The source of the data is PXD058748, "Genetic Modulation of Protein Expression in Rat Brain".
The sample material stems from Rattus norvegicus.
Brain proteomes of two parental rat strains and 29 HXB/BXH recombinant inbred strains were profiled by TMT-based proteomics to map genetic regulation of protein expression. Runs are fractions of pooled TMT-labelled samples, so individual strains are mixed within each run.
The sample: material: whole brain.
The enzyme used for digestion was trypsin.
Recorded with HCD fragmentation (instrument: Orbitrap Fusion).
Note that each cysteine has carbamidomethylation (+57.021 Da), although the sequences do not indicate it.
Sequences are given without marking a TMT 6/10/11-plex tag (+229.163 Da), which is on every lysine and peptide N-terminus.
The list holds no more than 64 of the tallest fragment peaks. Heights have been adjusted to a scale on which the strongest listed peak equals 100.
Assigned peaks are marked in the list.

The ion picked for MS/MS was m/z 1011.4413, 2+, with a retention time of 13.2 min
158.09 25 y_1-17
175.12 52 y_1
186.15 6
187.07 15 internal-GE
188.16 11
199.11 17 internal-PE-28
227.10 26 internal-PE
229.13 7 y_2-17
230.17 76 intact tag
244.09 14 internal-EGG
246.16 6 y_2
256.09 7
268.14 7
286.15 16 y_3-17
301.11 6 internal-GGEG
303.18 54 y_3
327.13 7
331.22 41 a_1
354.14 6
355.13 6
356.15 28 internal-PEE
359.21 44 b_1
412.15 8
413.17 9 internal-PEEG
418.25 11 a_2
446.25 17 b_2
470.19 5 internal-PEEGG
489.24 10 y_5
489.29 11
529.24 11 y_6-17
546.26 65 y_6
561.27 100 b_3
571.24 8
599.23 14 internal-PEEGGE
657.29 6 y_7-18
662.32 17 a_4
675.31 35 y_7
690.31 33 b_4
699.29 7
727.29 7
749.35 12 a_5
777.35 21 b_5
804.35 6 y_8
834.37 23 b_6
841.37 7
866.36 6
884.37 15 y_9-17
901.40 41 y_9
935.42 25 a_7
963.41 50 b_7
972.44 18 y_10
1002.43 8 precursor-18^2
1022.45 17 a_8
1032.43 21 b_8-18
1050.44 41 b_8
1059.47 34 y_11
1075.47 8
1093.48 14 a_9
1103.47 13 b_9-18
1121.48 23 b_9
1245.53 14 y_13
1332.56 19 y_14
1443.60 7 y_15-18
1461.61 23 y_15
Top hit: ESDESGESAPEEGGEGAR (almost certain)
Formula: C76[13C]4H125N22[15N]O38
Calculated monoisotopic mass: 2020.8660 Da
Share of listed intensity explained: 91%
Bonds covered: 16 of 17
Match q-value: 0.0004